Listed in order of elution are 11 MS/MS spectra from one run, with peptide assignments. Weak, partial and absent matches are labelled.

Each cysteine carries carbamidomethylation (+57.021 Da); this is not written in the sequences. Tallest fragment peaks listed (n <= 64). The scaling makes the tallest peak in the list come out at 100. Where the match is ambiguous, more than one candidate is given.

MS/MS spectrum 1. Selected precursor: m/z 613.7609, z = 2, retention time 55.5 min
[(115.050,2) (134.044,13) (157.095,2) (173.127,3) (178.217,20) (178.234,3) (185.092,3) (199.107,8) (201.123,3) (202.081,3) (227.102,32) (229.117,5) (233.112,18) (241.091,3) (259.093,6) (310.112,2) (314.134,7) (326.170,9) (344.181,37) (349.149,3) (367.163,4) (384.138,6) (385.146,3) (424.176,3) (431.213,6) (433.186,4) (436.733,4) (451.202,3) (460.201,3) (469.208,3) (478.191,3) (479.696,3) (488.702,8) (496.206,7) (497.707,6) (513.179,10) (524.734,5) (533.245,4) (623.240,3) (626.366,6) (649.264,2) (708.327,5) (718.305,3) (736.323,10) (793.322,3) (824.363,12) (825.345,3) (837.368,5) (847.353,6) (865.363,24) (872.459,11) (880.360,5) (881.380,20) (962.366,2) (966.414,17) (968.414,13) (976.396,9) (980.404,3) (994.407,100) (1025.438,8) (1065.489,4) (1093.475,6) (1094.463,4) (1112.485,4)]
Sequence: GGSGSGPTIEEVD with a sodium ion in place of a proton (+21.982 Da); the site is not settled
Match probability: 90%
Organism: Homo sapiens
Observed mass: 1225.507 Da
Peak assignments:
[(115.050,2)[b2] (134.044,13)[y1] (157.095,2)[n/a] (173.127,3)[n/a] (178.217,20)[n/a] (178.234,3)[n/a] (185.092,3)[n/a] (199.107,8)[internal PT] (201.123,3)[n/a] (202.081,3)[b3] (227.102,32)[n/a] (229.117,5)[n/a] (233.112,18)[y2] (241.091,3)[b4-H2O] (259.093,6)[n/a] (310.112,2)[n/a] (314.134,7)[n/a] (326.170,9)[internal TIE-H2O] (344.181,37)[internal TIE] (349.149,3)[n/a] (367.163,4)[n/a] (384.138,6)[y3] (385.146,3)[b6-H2O] (424.176,3)[n/a] (431.213,6)[n/a] (433.186,4)[n/a] (436.733,4)[n/a] (451.202,3)[n/a] (460.201,3)[n/a] (469.208,3)[n/a] (478.191,3)[n/a] (479.696,3)[n/a] (488.702,8)[n/a] (496.206,7)[n/a] (497.707,6)[n/a] (513.179,10)[y4] (524.734,5)[n/a] (533.245,4)[n/a] (623.240,3)[n/a] (626.366,6)[n/a] (649.264,2)[n/a] (708.327,5)[n/a] (718.305,3)[n/a] (736.323,10)[n/a] (793.322,3)[n/a] (824.363,12)[y7] (825.345,3)[n/a] (837.368,5)[n/a] (847.353,6)[n/a] (865.363,24)[n/a] (872.459,11)[n/a] (880.360,5)[n/a] (881.380,20)[y8] (962.366,2)[n/a] (966.414,17)[a11] (968.414,13)[y9] (976.396,9)[b11-H2O] (980.404,3)[n/a] (994.407,100)[b11] (1025.438,8)[y10] (1065.489,4)[n/a] (1093.475,6)[b12] (1094.463,4)[y11-H2O] (1112.485,4)[n/a]]

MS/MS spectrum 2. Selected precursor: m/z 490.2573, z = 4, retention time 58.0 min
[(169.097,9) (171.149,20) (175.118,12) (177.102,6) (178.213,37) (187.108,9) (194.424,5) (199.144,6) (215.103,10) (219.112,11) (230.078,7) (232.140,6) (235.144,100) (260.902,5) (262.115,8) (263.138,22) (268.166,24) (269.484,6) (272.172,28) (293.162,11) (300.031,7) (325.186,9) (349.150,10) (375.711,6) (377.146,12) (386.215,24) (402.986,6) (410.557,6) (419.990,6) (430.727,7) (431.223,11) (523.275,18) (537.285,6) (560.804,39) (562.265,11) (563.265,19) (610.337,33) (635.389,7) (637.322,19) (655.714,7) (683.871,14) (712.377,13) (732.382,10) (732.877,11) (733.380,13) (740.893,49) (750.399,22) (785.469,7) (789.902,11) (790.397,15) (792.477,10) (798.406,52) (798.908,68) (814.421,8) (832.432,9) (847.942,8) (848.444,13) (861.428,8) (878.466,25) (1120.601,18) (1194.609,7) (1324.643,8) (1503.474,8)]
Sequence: YVVDGGFVK[GG]QLNHNPR via the M+1 peak
Match probability: 99%
Modifications: a diglycine remnant of ubiquitin on K9
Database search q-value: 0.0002
Organism: Homo sapiens
Observed mass: 1957.000 Da (M+1 peak)
Peak assignments:
[(169.097,9)[n/a] (171.149,20)[internal VV-CO] (175.118,12)[y1] (177.102,6)[n/a] (178.213,37)[n/a] (187.108,9)[internal VD-CO] (194.424,5)[n/a] (199.144,6)[internal VV] (215.103,10)[internal VD] (219.112,11)[n/a] (230.078,7)[internal DGG] (232.140,6)[n/a] (235.144,100)[a2] (260.902,5)[n/a] (262.115,8)[n/a] (263.138,22)[b2] (268.166,24)[n/a] (269.484,6)[n/a] (272.172,28)[y2] (293.162,11)[n/a] (300.031,7)[n/a] (325.186,9)[n/a] (349.150,10)[n/a] (375.711,6)[n/a] (377.146,12)[internal DGGF] (386.215,24)[y3] (402.986,6)[n/a] (410.557,6)[n/a] (419.990,6)[n/a] (430.727,7)[n/a] (431.223,11)[y7-NH3++] (523.275,18)[y4] (537.285,6)[n/a] (560.804,39)[y8++] (562.265,11)[n/a] (563.265,19)[n/a] (610.337,33)[y9++] (635.389,7)[n/a] (637.322,19)[y5] (655.714,7)[n/a] (683.871,14)[y10++] (712.377,13)[y11++] (732.382,10)[y12-NH3++] (732.877,11)[y12-NH3++ isotope] (733.380,13)[y6-NH3] (740.893,49)[y12++] (750.399,22)[y6] (785.469,7)[n/a] (789.902,11)[y13-NH3++] (790.397,15)[y13-NH3++ isotope] (792.477,10)[n/a] (798.406,52)[y13++] (798.908,68)[y13++ isotope] (814.421,8)[n/a] (832.432,9)[n/a] (847.942,8)[y14++] (848.444,13)[y14++ isotope] (861.428,8)[y7-NH3] (878.466,25)[y7] (1120.601,18)[y8] (1194.609,7)[n/a] (1324.643,8)[n/a] (1503.474,8)[n/a]]

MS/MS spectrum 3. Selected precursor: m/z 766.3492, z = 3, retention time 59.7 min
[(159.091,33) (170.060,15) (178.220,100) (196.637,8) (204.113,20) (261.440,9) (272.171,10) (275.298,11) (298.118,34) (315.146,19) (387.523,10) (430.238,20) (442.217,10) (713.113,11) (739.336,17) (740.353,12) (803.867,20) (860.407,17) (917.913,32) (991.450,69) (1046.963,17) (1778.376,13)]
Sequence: WQFDIECDK[GG]TAKDDSAPR via the M+1 peak
Match probability: 50%
Other possibilities: WQFDIECDKTAK[GG]DDSAPR via the M+1 peak - 40%
Organism: Homo sapiens
Observed mass: 2296.026 Da (M+1 peak)
Peak assignments for the first candidate:
[(159.091,33)[imm W] (170.060,15)[n/a] (178.220,100)[n/a] (196.637,8)[n/a] (204.113,20)[n/a] (261.440,9)[n/a] (272.171,10)[y2] (275.298,11)[n/a] (298.118,34)[b2-NH3] (315.146,19)[b2] (387.523,10)[n/a] (430.238,20)[y4] (442.217,10)[n/a] (713.113,11)[n/a] (739.336,17)[y12++] (740.353,12)[n/a] (803.867,20)[y13++] (860.407,17)[y14++] (917.913,32)[y15++] (991.450,69)[y16++] (1046.963,17)[y17-NH3++] (1778.376,13)[n/a]]

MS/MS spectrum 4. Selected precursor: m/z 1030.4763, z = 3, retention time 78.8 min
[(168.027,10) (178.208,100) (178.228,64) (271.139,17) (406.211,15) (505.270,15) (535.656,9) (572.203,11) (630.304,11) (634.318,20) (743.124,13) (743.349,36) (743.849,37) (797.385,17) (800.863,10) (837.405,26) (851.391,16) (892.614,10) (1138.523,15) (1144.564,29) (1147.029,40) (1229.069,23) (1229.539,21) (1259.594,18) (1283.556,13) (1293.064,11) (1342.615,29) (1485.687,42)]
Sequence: YK[GG]VEYPIMYSTDPEN[Deamidated]GHIFNCIQR
Match probability: 85%
Modifications: a diglycine remnant of ubiquitin on K2 and deamidation on N15
Organism: Homo sapiens
Observed mass: 3088.407 Da
Peak assignments:
[(168.027,10)[n/a] (178.208,100)[n/a] (178.228,64)[n/a] (271.139,17)[n/a] (406.211,15)[b2] (505.270,15)[b3] (535.656,9)[n/a] (572.203,11)[n/a] (630.304,11)[y10++] (634.318,20)[b4] (743.124,13)[n/a] (743.349,36)[y12++] (743.849,37)[y12++ isotope] (797.385,17)[b5] (800.863,10)[y13++] (837.405,26)[y6] (851.391,16)[b13++] (892.614,10)[n/a] (1138.523,15)[y19-NH3++] (1144.564,29)[y9] (1147.029,40)[y19++] (1229.069,23)[n/a] (1229.539,21)[n/a] (1259.594,18)[y10] (1283.556,13)[n/a] (1293.064,11)[y21++] (1342.615,29)[y22++] (1485.687,42)[y12]]

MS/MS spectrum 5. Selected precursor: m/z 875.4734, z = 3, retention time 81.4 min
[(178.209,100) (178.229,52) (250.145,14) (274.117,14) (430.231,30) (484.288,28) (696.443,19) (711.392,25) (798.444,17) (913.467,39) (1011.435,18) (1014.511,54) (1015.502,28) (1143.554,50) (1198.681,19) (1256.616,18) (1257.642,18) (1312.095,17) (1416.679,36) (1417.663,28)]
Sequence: LVK[GG]QLPLTSICLETDSPALGPEK via the M+1 peak
Match probability: 90%
Modifications: a diglycine remnant of ubiquitin on K3
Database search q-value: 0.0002
Organism: Homo sapiens
Observed mass: 2623.398 Da (M+1 peak)
Peak assignments:
[(178.209,100)[n/a] (178.229,52)[n/a] (250.145,14)[n/a] (274.117,14)[n/a] (430.231,30)[y4] (484.288,28)[internal K[GG]QL] (696.443,19)[b5] (711.392,25)[n/a] (798.444,17)[y8] (913.467,39)[y9] (1011.435,18)[n/a] (1014.511,54)[y10] (1015.502,28)[n/a] (1143.554,50)[y11] (1198.681,19)[n/a] (1256.616,18)[n/a] (1257.642,18)[n/a] (1312.095,17)[n/a] (1416.679,36)[y13] (1417.663,28)[n/a]]

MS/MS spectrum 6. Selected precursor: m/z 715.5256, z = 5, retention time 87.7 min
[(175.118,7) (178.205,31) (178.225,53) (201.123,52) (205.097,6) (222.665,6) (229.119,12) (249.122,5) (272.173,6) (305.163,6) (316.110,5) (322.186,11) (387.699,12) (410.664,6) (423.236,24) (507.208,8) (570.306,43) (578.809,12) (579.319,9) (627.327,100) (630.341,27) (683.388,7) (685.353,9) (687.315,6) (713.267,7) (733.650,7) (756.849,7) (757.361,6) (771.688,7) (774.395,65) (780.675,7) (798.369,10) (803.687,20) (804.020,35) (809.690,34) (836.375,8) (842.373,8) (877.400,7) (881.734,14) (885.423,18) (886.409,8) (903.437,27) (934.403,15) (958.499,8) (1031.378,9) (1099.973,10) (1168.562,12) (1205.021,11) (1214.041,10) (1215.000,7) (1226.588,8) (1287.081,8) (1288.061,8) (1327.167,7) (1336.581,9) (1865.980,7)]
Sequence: DIYDKYGK[GG]EGLN[Deamidated]GGGGGGSHFDSPFEFGFTFR
Match probability: 90%
Modifications: a diglycine remnant of ubiquitin on K8 and deamidation on N12
Organism: Homo sapiens
Observed mass: 3572.592 Da
Peak assignments:
[(175.118,7)[y1] (178.205,31)[n/a] (178.225,53)[n/a] (201.123,52)[a2] (205.097,6)[internal FG] (222.665,6)[n/a] (229.119,12)[b2] (249.122,5)[internal FT] (272.173,6)[n/a] (305.163,6)[y2-NH3] (316.110,5)[n/a] (322.186,11)[y2] (387.699,12)[y6++] (410.664,6)[n/a] (423.236,24)[y3] (507.208,8)[b4] (570.306,43)[y4] (578.809,12)[n/a] (579.319,9)[n/a] (627.327,100)[y5] (630.341,27)[n/a] (683.388,7)[n/a] (685.353,9)[n/a] (687.315,6)[n/a] (713.267,7)[n/a] (733.650,7)[n/a] (756.849,7)[n/a] (757.361,6)[n/a] (771.688,7)[n/a] (774.395,65)[y6] (780.675,7)[b22+++] (798.369,10)[b6] (803.687,20)[n/a] (804.020,35)[n/a] (809.690,34)[b23+++] (836.375,8)[n/a] (842.373,8)[n/a] (877.400,7)[n/a] (881.734,14)[n/a] (885.423,18)[y7-H2O] (886.409,8)[y7-NH3] (903.437,27)[y7] (934.403,15)[n/a] (958.499,8)[n/a] (1031.378,9)[n/a] (1099.973,10)[n/a] (1168.562,12)[n/a] (1205.021,11)[b23-H2O++] (1214.041,10)[b23++] (1215.000,7)[n/a] (1226.588,8)[n/a] (1287.081,8)[n/a] (1288.061,8)[n/a] (1327.167,7)[n/a] (1336.581,9)[n/a] (1865.980,7)[n/a]]

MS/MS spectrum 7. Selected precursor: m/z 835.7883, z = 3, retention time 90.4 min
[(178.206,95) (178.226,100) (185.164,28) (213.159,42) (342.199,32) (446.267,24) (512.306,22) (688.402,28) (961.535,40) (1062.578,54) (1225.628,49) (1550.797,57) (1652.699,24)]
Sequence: VIELGLLESPDIYTSSVLEK[GG]GK via the M+1 peak
Match probability: 90%
Modifications: a diglycine remnant of ubiquitin on K20
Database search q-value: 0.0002
Organism: Homo sapiens
Observed mass: 2504.343 Da (M+1 peak)
Peak assignments:
[(178.206,95)[n/a] (178.226,100)[n/a] (185.164,28)[a2] (213.159,42)[b2] (342.199,32)[b3] (446.267,24)[y3] (512.306,22)[b5] (688.402,28)[y5] (961.535,40)[y8] (1062.578,54)[y9] (1225.628,49)[y10] (1550.797,57)[y13] (1652.699,24)[n/a]]

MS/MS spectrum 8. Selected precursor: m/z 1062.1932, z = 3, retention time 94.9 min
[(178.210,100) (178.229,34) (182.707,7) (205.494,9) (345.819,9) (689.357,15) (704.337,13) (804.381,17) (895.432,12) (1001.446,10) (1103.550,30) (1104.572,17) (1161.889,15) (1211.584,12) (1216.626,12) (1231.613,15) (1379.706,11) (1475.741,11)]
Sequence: QVYMSLPQGEK[GG]VQAMYIWIDGTGEGLR via the M+1 peak
Match probability: 60%
Observed mass: 3183.558 Da (M+1 peak)
Peak assignments:
[(178.210,100)[n/a] (178.229,34)[n/a] (182.707,7)[n/a] (205.494,9)[n/a] (345.819,9)[n/a] (689.357,15)[y7] (704.337,13)[b6-H2O] (804.381,17)[y8] (895.432,12)[n/a] (1001.446,10)[n/a] (1103.550,30)[y10] (1104.572,17)[n/a] (1161.889,15)[n/a] (1211.584,12)[n/a] (1216.626,12)[y11] (1231.613,15)[y21++] (1379.706,11)[y12] (1475.741,11)[n/a]]

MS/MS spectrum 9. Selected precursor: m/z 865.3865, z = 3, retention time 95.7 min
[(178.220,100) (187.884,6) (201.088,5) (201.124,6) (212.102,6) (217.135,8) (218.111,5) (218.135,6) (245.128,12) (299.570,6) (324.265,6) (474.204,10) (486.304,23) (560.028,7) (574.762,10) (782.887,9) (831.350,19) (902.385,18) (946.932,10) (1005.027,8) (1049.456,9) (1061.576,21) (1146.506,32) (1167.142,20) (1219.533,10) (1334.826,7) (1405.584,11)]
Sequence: IDPFGGDPFK[GG]GSDPFASDCFFR via the M+1 peak
Match probability: 60%
Observed mass: 2593.138 Da (M+1 peak)
Peak assignments:
[(178.220,100)[n/a] (187.884,6)[n/a] (201.088,5)[n/a] (201.124,6)[a2] (212.102,6)[n/a] (217.135,8)[n/a] (218.111,5)[n/a] (218.135,6)[n/a] (245.128,12)[n/a] (299.570,6)[n/a] (324.265,6)[n/a] (474.204,10)[n/a] (486.304,23)[n/a] (560.028,7)[n/a] (574.762,10)[n/a] (782.887,9)[n/a] (831.350,19)[y6] (902.385,18)[y7] (946.932,10)[n/a] (1005.027,8)[n/a] (1049.456,9)[y8] (1061.576,21)[n/a] (1146.506,32)[y9] (1167.142,20)[n/a] (1219.533,10)[n/a] (1334.826,7)[n/a] (1405.584,11)[y12]]

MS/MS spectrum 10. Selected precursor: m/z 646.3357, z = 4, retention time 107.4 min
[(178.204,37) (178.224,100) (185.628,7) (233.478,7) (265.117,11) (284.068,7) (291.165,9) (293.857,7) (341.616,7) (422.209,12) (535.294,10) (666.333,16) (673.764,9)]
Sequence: unidentified
Observed mass: 2581.314 Da

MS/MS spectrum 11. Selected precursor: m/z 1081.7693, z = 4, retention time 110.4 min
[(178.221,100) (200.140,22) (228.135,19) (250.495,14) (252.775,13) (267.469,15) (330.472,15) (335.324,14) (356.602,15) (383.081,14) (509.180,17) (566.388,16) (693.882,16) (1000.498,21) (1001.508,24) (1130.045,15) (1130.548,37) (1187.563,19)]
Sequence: NIVSDCSAFVK[GG]ATENTVNPCPDDTLISFLPLAHMFER via the M+1 peak
Match probability: 50%
Other possibilities: NIVSDCSAFVK[GG]ATENTVN[Deamidated]PCPDDTLISFLPLAHMFER - 5%
Observed mass: 4323.048 Da (M+1 peak)
Peak assignments for the first candidate:
[(178.221,100)[n/a] (200.140,22)[a2] (228.135,19)[b2] (250.495,14)[n/a] (252.775,13)[n/a] (267.469,15)[n/a] (330.472,15)[n/a] (335.324,14)[n/a] (356.602,15)[n/a] (383.081,14)[n/a] (509.180,17)[n/a] (566.388,16)[n/a] (693.882,16)[n/a] (1000.498,21)[y8] (1001.508,24)[y17++] (1130.045,15)[y19++] (1130.548,37)[y19++ isotope] (1187.563,19)[n/a]]

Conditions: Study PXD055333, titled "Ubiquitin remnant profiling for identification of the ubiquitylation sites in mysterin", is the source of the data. Organism(s): Homo sapiens. Recorded for this sample: strain: HEK293T; material: cells; genotype: mysterin RING finger mutant (H4014N) overexpression; extract: K-ε-GG ubiquitin remnant peptide enrichment. The digesting enzyme was trypsin. Recorded with HCD fragmentation (instrument: Orbitrap Fusion Lumos).